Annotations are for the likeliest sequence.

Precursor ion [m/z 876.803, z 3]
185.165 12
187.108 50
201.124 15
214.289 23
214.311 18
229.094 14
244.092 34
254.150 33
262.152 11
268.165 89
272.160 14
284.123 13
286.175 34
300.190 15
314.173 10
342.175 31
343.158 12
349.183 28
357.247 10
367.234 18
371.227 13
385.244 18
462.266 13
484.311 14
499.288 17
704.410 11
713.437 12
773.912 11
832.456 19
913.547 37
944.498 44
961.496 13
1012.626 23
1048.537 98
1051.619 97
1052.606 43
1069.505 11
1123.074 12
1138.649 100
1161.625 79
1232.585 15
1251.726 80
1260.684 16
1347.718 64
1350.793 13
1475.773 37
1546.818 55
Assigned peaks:
y2 262.15
y3 349.18
y4 462.27
y6 704.41
y7 832.46
y8 961.50
y9 1048.54
y10 1161.63
y11 1260.68
y12 1347.72
y13 1475.77
y14 1546.82
y14^2+ 773.91
y17^2+ 944.50
b2 187.11
b3 286.18
b4 385.24
b3-H2O 268.17
b4-H2O 367.23
a4 357.25
internal-IS 201.12
internal-NN 229.09
internal-DQ 244.09
internal-SVI 300.19
internal-VVD 314.17
internal-INN 342.18
internal-VDQ 343.16
Match: VSVVDQINNLAQSVISEQNKLSSR, probability 0.99
Modifications: none
Molecular formula: C110H190N34O40
Calculated mass: 2627.3879 Da
Backbone bonds with an ion: 16 of 23
Source protein: Uncharacterized protein (DPMN_184286, A0A9D4DIW3)
Taxon: Dreissena polymorpha
Observed mass: 2627.387 Da
Order not fixed by the main ion series: V1-S2, D5-I7, N8-L10, N19-K20, S23-R24

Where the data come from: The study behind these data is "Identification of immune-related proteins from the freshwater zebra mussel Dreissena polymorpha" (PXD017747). Organism of origin: Dreissena polymorpha. Protease used: trypsin. Note that the instrument was Q Exactive HF.